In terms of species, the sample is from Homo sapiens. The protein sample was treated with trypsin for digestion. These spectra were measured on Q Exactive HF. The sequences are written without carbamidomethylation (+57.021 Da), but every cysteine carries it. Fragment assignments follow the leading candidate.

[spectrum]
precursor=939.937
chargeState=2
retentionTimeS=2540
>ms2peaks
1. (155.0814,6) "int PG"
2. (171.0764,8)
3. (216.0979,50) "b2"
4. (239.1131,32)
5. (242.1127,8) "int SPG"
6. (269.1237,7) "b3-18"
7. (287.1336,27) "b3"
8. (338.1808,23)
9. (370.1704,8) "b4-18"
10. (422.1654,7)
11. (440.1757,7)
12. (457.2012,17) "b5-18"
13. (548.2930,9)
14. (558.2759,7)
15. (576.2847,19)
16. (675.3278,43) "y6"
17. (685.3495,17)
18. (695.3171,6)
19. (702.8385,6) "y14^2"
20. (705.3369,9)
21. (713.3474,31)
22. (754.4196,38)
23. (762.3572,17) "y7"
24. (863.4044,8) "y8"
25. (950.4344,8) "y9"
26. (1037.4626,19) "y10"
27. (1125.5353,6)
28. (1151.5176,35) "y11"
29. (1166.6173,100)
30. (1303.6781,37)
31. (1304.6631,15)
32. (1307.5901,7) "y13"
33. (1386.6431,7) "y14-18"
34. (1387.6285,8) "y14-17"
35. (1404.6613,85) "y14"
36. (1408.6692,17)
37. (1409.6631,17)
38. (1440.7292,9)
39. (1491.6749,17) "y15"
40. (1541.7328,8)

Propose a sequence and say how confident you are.
TNATSPGVNSSTSPQSTDK
P(correct): 99%

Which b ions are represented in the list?
b2 and b3.

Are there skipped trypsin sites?
There are none.

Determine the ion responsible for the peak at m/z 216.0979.
You are looking at b2 at m/z 216.0979, which corresponds to the first 2 residues (TN), charge 1+.

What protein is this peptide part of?
SLIT-ROBO Rho GTPase-activating protein 2 (SRGAP2, O75044), residues 1049 to 1067.